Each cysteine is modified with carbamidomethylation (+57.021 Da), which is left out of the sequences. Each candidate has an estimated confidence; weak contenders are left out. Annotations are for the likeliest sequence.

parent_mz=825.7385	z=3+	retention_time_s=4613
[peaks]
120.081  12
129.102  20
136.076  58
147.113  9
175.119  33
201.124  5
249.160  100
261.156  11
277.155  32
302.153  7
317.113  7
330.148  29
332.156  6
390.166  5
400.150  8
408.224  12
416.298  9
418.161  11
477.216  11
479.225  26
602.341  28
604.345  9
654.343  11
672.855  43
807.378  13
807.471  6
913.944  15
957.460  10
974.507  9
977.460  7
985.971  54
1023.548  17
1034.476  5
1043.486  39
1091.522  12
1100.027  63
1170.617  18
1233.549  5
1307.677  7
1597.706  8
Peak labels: y1 = 175.12, y4 = 602.34, y7 = 974.51, y10²⁺ = 672.86, y14²⁺ = 913.94, y15²⁺ = 957.46, y16²⁺ = 985.97, y17²⁺ = 1043.49, y18²⁺ = 1100.03, b2 = 277.16, y16-NH3²⁺ = 977.46, y17-H2O²⁺ = 1034.48, y18-NH3²⁺ = 1091.52, a2 = 249.16, immonium F = 120.08, immonium Y = 136.08
Best candidate: YILDGSGYFDVRDKEDQWIR
Confidence in the match: fairly confident, 90%
Other candidates: none in contention
PTMs: none | Chemical formula: C112H163N29O35 | Calculated mass: 2474.1866 Da | Precursor error: +2.8 ppm | Explained intensity: 66% | Protein: Acireductone dioxygenase (ADI1, Q9BV57) | Location: 97-116 | Measured neutral mass: 2474.194 Da

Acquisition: The sample comes from Homo sapiens. The proteins had been digested by trypsin. Fragmentation mode: HCD.